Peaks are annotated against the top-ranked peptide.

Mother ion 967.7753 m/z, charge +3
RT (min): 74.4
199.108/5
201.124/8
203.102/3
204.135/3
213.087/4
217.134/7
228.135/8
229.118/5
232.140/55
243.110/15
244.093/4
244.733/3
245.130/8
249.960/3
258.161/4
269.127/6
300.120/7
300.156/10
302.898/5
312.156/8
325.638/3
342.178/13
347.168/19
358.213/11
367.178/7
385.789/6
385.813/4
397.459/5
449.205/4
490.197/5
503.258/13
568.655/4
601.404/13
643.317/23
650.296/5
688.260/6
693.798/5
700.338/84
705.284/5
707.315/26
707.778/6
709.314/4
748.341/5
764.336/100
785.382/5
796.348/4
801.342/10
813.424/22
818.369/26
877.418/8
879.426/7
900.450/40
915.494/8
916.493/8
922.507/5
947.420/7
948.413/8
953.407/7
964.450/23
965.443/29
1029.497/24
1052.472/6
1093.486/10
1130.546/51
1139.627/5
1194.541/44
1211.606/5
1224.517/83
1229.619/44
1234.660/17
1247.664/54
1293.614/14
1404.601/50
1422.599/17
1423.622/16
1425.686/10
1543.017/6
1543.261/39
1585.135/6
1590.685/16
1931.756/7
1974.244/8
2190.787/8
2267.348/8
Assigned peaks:
  232.14 y2
  347.17 y3
  503.26 y5
  650.30 y6
  707.32 y7
  764.34 y8
  877.42 y9
  964.45 y10
  1093.49 y11
  1194.54 y12
  1293.61 y13
  199.11 b2
  705.28 b6
  818.37 b7
  965.44 b8
  1052.47 b9
  1224.52 b11
  643.32 y7-CH4SO
  700.34 y8-CH4SO
  813.42 y9-CH4SO
  900.45 y10-CH4SO
  1029.50 y11-CH4SO
  1130.55 y12-CH4SO
  1229.62 y13-CH4SO
  688.26 b6-NH3
  801.34 b7-NH3
  947.42 b8-H2O
  948.41 b8-NH3
  1404.60 b13-H2O
  1590.69 b14-H2O
  201.12 internal VT
  213.09 internal PD
  228.14 internal NL
  342.18 internal NNL
  490.20 internal PDYN
Proposed peptide: TPDYNNLFSGDPTWVTESIGGM[Oxidation]GVDGR (99%)
Molecular formula: C125H185N33O45S; Error: +4.1 ppm; Bonds covered: 17 of 26; Protein: Formate acetyltransferase (pflB, A0AAE6IX37); Residues: 312-338

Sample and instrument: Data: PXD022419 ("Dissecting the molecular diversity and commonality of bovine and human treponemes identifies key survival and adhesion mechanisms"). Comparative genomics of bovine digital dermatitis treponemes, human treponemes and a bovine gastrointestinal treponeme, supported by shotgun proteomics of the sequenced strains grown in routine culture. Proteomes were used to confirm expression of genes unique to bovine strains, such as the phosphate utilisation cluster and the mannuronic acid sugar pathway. Recorded for this sample: organism: Treponema phagedenis; material: cell pellet. Peptides were produced with trypsin as the protease. Mass spectrometer used: Q Exactive.